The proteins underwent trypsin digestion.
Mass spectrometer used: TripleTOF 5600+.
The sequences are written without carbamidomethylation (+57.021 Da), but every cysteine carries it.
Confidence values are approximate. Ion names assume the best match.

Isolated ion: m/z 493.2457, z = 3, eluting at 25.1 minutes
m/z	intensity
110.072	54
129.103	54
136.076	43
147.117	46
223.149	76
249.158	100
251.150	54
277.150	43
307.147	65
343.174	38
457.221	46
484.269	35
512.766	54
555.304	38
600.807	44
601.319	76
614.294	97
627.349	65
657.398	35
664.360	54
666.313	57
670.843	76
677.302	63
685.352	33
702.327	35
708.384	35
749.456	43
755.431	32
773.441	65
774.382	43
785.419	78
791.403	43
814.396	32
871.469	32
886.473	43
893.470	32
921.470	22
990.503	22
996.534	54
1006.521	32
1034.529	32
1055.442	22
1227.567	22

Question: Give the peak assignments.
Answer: 307.15 y2 +CK; 664.36 y5 +PLF; 1227.57 y9; 614.29 y9^2; 670.84 y10^2 +L; 251.15 b2 +HL; 685.35 b5 +YDR; 343.17 b5^2; 814.40 b6 +E; 512.77 b8^2 +PL; 666.31 b10^2 +FC; 129.10 y1-H2O; 1006.52 b8-H2O; 110.07 imm. H; 136.08 imm. Y

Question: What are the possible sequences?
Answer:
* HLYDREPLFCK, almost certain, 99%

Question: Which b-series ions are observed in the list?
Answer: b2, b5, b6, b8 and b10.